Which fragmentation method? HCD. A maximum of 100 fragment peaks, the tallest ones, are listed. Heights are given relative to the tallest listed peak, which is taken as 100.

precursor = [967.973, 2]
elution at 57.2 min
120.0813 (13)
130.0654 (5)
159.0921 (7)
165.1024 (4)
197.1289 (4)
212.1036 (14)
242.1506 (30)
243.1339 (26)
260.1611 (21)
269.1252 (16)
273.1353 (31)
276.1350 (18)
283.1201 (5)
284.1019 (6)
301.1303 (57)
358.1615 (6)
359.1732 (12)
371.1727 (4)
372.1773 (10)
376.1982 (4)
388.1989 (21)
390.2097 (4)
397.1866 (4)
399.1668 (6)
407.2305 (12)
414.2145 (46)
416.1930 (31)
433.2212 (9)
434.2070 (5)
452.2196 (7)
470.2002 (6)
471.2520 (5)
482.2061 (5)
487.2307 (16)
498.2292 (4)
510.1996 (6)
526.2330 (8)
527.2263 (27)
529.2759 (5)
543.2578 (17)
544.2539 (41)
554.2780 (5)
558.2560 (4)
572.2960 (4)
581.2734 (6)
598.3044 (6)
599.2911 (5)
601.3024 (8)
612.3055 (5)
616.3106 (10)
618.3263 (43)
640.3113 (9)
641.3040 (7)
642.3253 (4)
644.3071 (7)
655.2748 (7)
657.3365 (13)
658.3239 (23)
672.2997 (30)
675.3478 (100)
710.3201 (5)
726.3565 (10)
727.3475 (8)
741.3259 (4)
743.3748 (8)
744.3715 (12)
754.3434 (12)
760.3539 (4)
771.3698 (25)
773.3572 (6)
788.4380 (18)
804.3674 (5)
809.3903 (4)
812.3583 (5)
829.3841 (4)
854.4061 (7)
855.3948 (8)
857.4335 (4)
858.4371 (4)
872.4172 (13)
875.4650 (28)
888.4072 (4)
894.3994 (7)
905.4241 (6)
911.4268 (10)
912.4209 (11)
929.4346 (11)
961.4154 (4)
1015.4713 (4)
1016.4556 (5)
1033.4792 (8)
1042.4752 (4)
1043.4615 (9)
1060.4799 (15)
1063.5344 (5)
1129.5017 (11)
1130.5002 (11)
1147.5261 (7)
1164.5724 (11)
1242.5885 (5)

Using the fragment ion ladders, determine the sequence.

The uncharged mass of the precursor at m/z 967.973 (2+) is 1933.931 Da.

y ions in order from the C-terminus, measured from water plus a proton (19.018):
y2 260.1611: +241.1433 = maybe L/I + Q; order not shown
y3 407.2305: +147.0694 = F
y5 618.3263: +211.0958 = maybe N + P; order not shown
y6 675.3478: +57.0215 = G
y7 788.4380: +113.0902 = L/I
y8 875.4650: +87.0270 = S
y10 1063.5344: +188.0694 = maybe G + M, or S + T; order not shown
y11 1164.5724: +101.0380 = T
Remaining mass between the last y ion and MH+: 770.37 = a gap of unknown composition

The b ladder begins at 1.007 (a proton) and is read from the N-terminus:
b2 301.1303: +300.1230 = maybe H + Y, or N + W; order not shown
b3 414.2145: +113.0842 = L/I
b4 543.2578: +129.0433 = E
b5 672.2997: +129.0419 = E
b6 771.3698: +99.0701 = V
b7 872.4172: +101.0474 = T
b8 929.4346: +57.0174 = G
b9 1060.4799: +131.0453 = M

Together the steps give {300.1230}LEEVTGMSLG{211.0958}F{241.1433}, with each open stretch written as its mass. Mass does not tell L from I, so L stands for either.

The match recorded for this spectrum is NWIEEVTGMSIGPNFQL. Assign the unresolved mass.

300.1230 Da is NW, whose residues add up to 300.122.
211.0958 Da is PN, whose residues add up to 211.096.
241.1433 Da is QL, whose residues add up to 241.143.
The whole peptide comes to 1933.924 Da, against 1933.931 measured.

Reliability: very strong, 99%
Ion assignments: imm F (120.0813) | imm W (159.0921) | PN internal (212.1036) | y2-H2O (242.1506) | y2-NH3 (243.1339) | y2 (260.1611) | GPN internal (269.1252) | a2 (273.1353) | FQ internal (276.1350) | b2-H2O (283.1201) | b2-NH3 (284.1019) | b2 (301.1303) | EEV internal (358.1615) | PNF internal (359.1732) | IEE internal (372.1773) | b3-NH3 (397.1866) | y3 (407.2305) | b3 (414.2145) | GPNF internal (416.1930) | PNFQ internal (487.2307) | b4-NH3 (526.2330) | b4 (543.2578) | WIEE internal (558.2560) | y5-NH3 (601.3024) | y5 (618.3263) | a5 (644.3071) | b5-NH3 (655.2748) | y6-NH3 (658.3239) | b5 (672.2997) | y6 (675.3478) | a6 (743.3748) | b6-NH3 (754.3434) | b6 (771.3698) | y7 (788.4380) | b7-H2O (854.4061) | b7-NH3 (855.3948) | y8-NH3 (858.4371) | b7 (872.4172) | y8 (875.4650) | b8-H2O (911.4268) | b8-NH3 (912.4209) | b8 (929.4346) | b9-H2O (1042.4752) | b9-NH3 (1043.4615) | b9 (1060.4799) | y10 (1063.5344) | b10-H2O (1129.5017) | b10-H2O+i (1130.5002) | y11 (1164.5724) | b11-H2O (1242.5885)